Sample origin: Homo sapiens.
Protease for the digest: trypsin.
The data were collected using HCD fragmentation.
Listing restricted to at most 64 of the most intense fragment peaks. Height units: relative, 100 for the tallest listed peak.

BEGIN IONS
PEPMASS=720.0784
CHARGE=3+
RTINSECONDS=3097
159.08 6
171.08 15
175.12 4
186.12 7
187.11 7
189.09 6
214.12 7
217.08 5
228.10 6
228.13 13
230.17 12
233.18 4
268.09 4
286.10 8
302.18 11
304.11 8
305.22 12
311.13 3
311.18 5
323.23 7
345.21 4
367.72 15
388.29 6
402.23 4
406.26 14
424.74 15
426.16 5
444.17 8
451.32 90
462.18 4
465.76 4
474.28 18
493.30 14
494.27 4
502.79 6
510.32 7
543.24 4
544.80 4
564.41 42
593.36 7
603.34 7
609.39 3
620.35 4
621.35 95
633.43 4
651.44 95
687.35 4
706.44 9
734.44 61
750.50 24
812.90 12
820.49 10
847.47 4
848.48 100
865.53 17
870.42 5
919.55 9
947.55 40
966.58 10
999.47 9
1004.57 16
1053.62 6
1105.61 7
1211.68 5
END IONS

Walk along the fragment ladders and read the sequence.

Neutral mass 2157.213 Da (precursor m/z 720.0784, 3+).

For the y series, read from the C-terminus and start from water plus a proton (19.018):
y1 451.32: +432.30 = K(+304.21)
y2 564.41: +113.09 = L/I
y3 651.44: +87.03 = S
y4 750.50: +99.06 = V
y5 865.53: +115.03 = D
y6 966.58: +101.05 = T
y7 1053.62: +87.04 = S
y9 1211.68: +158.06 = tentatively A + S, or G + T, order unknown
Mass difference, last y ion to MH+: 946.54 = residues left unassigned

b ions, from the N-terminus, starting at a proton (1.007):
b1 406.26: +405.25 = T with the terminal +304.21
b2 493.30: +87.04 = S
b3 621.35: +128.05 = Q
b4 734.44: +113.09 = L/I
b5 848.48: +114.04 = N
b6 947.55: +99.07 = V
b7 1004.57: +57.02 = G
b8 1105.61: +101.04 = T

The peptide (+304.21)-TSQLNVGTSTDVSLK(+304.21) is the match, with a theoretical mass of 2157.214 Da. These steps cannot tell L from I.

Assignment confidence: 0.99
Matched peaks:
159.08	int. GT
171.08	int. TS-H2O
186.12	int. NV-CO
187.11	int. VS
189.09	int. TS
214.12	int. NV
217.08	int. TD
228.13	int. LN
286.10	int. STD-H2O
304.11	int. STD
305.22	intact tag
406.26	b1
451.32	y1
493.30	b2
564.41	y2
593.36	a3
603.34	b3-H2O
621.35	b3
651.44	y3
706.44	a4
734.44	b4
750.50	y4
820.49	a5
848.48	b5
865.53	y5
919.55	a6
947.55	b6
966.58	y6
1004.57	b7
1053.62	y7
1105.61	b8
1211.68	y9